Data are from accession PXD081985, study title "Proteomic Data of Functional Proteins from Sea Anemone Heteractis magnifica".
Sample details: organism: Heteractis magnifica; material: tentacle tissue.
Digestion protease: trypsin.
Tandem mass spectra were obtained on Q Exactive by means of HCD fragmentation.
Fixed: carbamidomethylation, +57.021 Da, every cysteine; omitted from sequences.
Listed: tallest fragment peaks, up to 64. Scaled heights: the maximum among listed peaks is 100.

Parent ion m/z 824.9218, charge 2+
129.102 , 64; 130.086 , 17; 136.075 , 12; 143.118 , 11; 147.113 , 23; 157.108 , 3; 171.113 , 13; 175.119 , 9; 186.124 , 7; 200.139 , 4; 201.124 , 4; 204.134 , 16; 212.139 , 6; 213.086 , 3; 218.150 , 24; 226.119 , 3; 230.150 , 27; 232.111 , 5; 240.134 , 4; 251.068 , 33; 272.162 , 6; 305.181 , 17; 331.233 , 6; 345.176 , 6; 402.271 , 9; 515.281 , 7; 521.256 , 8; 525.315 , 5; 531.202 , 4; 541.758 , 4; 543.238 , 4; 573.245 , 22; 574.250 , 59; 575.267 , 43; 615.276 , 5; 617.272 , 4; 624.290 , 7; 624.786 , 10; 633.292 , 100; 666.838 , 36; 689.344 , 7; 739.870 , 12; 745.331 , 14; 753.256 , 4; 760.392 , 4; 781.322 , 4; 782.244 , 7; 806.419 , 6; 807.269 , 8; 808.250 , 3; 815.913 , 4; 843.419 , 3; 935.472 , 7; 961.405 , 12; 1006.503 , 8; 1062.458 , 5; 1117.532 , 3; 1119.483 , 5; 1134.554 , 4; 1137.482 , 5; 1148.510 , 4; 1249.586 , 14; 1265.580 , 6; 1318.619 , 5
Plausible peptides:
1. AVTKDQAESSTEAIAK [0.99]
PTMs: none | Elemental formula: C68H117N19O28 | Precursor mass error: -1.5 ppm | Matched intensity: 34% | Bond coverage: 11 of 15 | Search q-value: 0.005 | Neutral mass: 1647.829 Da | Order not shown by the fragments: A1-V2, S9-E12
Assigned peaks:
129.102 , 64 = y1-18; 130.086 , 17 = y1-17; 136.075 , 12 = none; 143.118 , 11 = a2; 147.113 , 23 = y1; 157.108 , 3 = none; 171.113 , 13 = b2; 175.119 , 9 = none; 186.124 , 7 = none; 200.139 , 4 = y2-18; 201.124 , 4 = y2-17; 204.134 , 16 = none; 212.139 , 6 = none; 213.086 , 3 = none; 218.150 , 24 = y2; 226.119 , 3 = none; 230.150 , 27 = none; 232.111 , 5 = none; 240.134 , 4 = none; 251.068 , 33 = none; 272.162 , 6 = b3; 305.181 , 17 = none; 331.233 , 6 = y3; 345.176 , 6 = TKD internal; 402.271 , 9 = y4; 515.281 , 7 = b5; 521.256 , 8 = none; 525.315 , 5 = none; 531.202 , 4 = none; 541.758 , 4 = none; 543.238 , 4 = none; 573.245 , 22 = none; 574.250 , 59 = none; 575.267 , 43 = none; 615.276 , 5 = none; 617.272 , 4 = none; 624.290 , 7 = b12(2+); 624.786 , 10 = none; 633.292 , 100 = none; 666.838 , 36 = none; 689.344 , 7 = y13(2+); 739.870 , 12 = y14(2+); 745.331 , 14 = none; 753.256 , 4 = none; 760.392 , 4 = none; 781.322 , 4 = none; 782.244 , 7 = none; 806.419 , 6 = y8; 807.269 , 8 = none; 808.250 , 3 = none; 815.913 , 4 = prec-18(2+); 843.419 , 3 = b8; 935.472 , 7 = y9; 961.405 , 12 = none; 1006.503 , 8 = y10; 1062.458 , 5 = none; 1117.532 , 3 = y11-17; 1119.483 , 5 = none; 1134.554 , 4 = y11; 1137.482 , 5 = none; 1148.510 , 4 = none; 1249.586 , 14 = y12; 1265.580 , 6 = none; 1318.619 , 5 = b13